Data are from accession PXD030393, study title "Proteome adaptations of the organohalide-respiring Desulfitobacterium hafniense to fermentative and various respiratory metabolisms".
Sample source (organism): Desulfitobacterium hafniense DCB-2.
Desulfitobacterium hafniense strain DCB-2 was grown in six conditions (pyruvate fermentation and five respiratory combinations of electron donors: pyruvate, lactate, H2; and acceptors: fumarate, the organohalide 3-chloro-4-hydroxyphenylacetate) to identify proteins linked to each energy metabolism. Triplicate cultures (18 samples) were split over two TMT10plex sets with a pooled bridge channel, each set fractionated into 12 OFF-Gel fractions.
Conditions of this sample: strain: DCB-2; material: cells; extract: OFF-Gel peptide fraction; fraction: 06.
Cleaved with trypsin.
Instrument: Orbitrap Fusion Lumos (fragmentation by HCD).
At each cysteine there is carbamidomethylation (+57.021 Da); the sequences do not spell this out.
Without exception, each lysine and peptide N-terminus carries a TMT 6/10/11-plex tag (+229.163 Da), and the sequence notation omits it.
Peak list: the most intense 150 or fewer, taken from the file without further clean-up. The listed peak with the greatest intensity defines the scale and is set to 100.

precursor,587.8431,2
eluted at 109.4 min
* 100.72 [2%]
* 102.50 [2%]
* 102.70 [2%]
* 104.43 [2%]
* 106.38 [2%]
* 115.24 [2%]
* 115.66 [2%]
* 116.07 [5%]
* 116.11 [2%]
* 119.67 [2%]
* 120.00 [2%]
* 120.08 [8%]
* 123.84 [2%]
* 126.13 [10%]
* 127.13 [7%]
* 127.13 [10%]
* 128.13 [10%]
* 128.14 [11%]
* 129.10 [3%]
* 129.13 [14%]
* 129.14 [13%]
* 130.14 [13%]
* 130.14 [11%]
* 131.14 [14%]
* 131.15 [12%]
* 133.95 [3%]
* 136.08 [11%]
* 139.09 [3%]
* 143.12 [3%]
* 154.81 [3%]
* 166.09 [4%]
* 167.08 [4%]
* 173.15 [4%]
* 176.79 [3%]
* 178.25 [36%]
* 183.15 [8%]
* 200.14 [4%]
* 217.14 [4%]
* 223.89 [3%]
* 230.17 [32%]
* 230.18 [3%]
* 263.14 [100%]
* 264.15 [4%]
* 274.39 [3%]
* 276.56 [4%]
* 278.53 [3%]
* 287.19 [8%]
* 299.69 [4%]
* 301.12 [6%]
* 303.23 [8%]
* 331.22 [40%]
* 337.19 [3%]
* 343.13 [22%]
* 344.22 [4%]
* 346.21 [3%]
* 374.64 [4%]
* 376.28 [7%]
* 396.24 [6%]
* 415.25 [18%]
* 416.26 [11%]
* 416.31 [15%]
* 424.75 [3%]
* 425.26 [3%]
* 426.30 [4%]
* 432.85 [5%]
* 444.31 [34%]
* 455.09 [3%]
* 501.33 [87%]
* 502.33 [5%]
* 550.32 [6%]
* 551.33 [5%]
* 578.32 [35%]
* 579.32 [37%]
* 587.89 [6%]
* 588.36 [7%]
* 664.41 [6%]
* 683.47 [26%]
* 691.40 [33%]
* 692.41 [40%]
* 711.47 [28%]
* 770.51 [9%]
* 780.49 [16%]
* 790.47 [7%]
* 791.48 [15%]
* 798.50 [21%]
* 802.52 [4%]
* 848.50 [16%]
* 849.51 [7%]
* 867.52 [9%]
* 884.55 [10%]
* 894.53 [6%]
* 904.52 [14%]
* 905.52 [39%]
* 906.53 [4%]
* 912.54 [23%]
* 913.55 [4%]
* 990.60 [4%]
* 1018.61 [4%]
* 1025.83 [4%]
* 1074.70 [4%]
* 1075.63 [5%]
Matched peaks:
- 166.09: y1 +F
- 263.14: y2 +P
- 331.22: b1 +T
- 444.31: b2 +I
- 501.33: b3 +G
- 711.47: b5 +PL
- 798.50: b6 +S
- 912.54: b7 +N
- 426.30: b2-H2O
- 780.49: b6-H2O
- 894.53: b7-H2O
- 303.23: a1
- 416.31: a2
- 683.47: a5
- 770.51: a6
- 884.55: a7
- 120.08: imm(F)
- 230.17: cleaved tag
- 126.13: reporter
- 127.13: reporter
- 127.13: reporter
- 128.13: reporter
- 128.14: reporter
- 129.13: reporter
- 129.14: reporter
- 130.14: reporter
- 130.14: reporter
- 131.14: reporter
- 131.15: reporter
- 264.15: y2 13C
- 502.33: b3 13C
- 913.55: b7 13C
Assignment: TIGPLSNPF (firm, 99%)
Modifications: only the fixed ones; Monoisotopic mass: 1173.6597 Da; Matched intensity: 52%; Bond coverage: 7 of 8; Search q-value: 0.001; From protein: Exodeoxyribonuclease 7 large subunit (xseA, Q24V00); Location: 302-310; Organism: Desulfitobacterium hafniense; Peptide ends: one end was not made by the enzyme